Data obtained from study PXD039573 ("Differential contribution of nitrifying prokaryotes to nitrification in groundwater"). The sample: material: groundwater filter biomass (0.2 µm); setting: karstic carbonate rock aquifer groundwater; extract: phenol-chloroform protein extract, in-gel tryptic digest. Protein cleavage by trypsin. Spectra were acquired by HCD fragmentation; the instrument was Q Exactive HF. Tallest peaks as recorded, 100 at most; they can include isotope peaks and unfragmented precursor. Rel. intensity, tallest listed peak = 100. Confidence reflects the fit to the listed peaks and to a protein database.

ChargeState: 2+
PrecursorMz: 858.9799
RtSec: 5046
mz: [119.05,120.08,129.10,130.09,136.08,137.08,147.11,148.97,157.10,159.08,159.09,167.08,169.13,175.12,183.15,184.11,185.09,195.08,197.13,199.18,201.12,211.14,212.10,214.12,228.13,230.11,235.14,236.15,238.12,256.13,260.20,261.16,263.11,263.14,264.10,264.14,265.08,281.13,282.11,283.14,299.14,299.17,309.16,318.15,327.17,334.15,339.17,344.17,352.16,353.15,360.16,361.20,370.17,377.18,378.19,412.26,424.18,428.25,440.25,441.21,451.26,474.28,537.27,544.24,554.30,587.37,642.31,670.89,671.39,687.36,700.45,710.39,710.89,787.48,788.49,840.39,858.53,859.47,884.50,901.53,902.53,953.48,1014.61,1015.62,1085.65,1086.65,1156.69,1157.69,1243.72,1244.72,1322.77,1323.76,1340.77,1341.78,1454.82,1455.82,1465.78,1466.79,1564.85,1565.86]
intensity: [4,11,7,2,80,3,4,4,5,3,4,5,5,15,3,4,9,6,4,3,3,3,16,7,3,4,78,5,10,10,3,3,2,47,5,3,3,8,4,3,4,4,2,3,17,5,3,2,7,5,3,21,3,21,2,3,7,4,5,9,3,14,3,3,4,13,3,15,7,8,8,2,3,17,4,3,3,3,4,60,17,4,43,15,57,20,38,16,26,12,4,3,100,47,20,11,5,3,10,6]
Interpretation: YVNPSAAINSLLIWR
Match probability: 0.99
Calculated mass: 1715.9359 Da
Error: +5.4 ppm
Intensity explained: 84%
Bond coverage: 13 of 14
Fragment matches: immonium Y = 136.08 | immonium Y isotope = 137.08 | internal PS-CO = 157.10 | internal SA = 159.08 | immonium W = 159.09 | internal PS-H2O = 167.08 | y1 = 175.12 | internal NP-CO = 184.11 | internal PS = 185.09 | internal SL = 201.12 | internal NP = 212.10 | internal VN = 214.12 | internal IN = 228.13 | internal SAA = 230.11 | a2 = 235.14 | a2 isotope = 236.15 | internal PSA-H2O = 238.12 | internal PSA = 256.13 | b2 = 263.14 | b2 isotope = 264.14 | internal NPS-H2O = 281.13 | internal NPS = 299.14 | internal AIN = 299.17 | internal PSAA = 327.17 | y2-NH3 = 344.17 | b3-NH3 = 360.16 | y2 = 361.20 | internal NPSA = 370.17 | b3 = 377.18 | b3 isotope = 378.19 | internal INSL = 428.25 | internal PSAAI = 440.25 | y3 = 474.28 | b5-NH3 = 544.24 | internal PSAAIN = 554.30 | y4 = 587.37 | y12^2+ = 670.89 | y12^2+ isotope = 671.39 | y5 = 700.45 | y6 = 787.48 | y6 isotope = 788.49 | y7-NH3 = 884.50 | y7 = 901.53 | y7 isotope = 902.53 | y8 = 1014.61 | y8 isotope = 1015.62 | y9 = 1085.65 | y9 isotope = 1086.65 | y10 = 1156.69 | y10 isotope = 1157.69 | y11 = 1243.72 | y11 isotope = 1244.72 | y12-H2O = 1322.77 | y12 = 1340.77 | y12 isotope = 1341.78 | y13 = 1454.82 | y13 isotope = 1455.82